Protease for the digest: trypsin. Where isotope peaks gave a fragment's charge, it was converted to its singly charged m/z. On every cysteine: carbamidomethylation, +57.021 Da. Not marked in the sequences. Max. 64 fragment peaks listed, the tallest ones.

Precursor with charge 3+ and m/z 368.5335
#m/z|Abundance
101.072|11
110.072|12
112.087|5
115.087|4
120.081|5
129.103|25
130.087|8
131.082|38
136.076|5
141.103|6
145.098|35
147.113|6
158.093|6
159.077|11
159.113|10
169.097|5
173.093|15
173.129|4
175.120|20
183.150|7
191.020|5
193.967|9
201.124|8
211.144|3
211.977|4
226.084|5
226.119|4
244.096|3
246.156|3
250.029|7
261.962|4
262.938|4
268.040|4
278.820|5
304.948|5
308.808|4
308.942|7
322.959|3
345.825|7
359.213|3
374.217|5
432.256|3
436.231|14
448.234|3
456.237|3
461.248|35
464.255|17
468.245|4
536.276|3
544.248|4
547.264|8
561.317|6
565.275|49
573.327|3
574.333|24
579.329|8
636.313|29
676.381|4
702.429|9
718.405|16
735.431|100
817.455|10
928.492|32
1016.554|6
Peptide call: SAQDKLSQAR
Estimated confidence: 0.90
Elemental formula: C44H78N16O17 | Explained intensity: 32% | Neutral mass: 1102.579 Da
Ion assignments: 175.120: y1 +R, 246.156: y2 +A, 374.217: y3 +Q, 461.248: y4 +S, 574.333: y5 +L, 702.429: y6 +K, 817.455: y7 +D, 1016.554: y9 +AQ, 159.077: b2 +SA, 158.093: y1-NH3, 928.492: y8-NH3, 464.255: y8-H2O++, 456.237: b9-H2O++, 131.082: a2, 101.072: Imm-Q, 112.087: Imm-R-NH3